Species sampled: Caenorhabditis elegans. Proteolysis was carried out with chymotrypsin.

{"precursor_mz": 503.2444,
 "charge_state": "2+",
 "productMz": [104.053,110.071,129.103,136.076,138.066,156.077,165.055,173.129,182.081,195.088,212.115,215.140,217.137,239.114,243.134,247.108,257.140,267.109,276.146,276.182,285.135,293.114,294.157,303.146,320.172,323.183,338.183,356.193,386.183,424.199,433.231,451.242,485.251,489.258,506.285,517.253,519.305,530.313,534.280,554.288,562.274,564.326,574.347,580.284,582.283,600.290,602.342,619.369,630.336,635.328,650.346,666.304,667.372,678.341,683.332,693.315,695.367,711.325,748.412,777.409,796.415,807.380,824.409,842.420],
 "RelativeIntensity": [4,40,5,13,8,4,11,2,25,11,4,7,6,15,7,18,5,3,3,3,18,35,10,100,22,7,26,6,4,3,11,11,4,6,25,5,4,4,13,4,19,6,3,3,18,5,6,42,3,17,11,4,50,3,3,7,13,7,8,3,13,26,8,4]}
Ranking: {"HGKQMLEY": 0.99}
Chemical formula: C44H68N12O13S
Intensity explained: 37%
Cleavages seen: 6 of 7
Taxon: Caenorhabditis elegans
Order taken from the database: H1-G2
Assignments: {"a6+": 667.372, "imm(H)": 110.071, "y2-H2O+": 293.114, "b7-NH3+": 807.380, "y1+": 182.081, "b5+": 582.283, "imm(Y)": 136.076, "a7+": 796.415, "b6+": 695.367, "b2+": 195.088, "b4+": 451.242, "b4-H2O+": 433.231, "b7+": 824.409, "b3+": 323.183, "a5+": 554.288, "imm(M)": 104.053, "b6-NH3+": 678.341}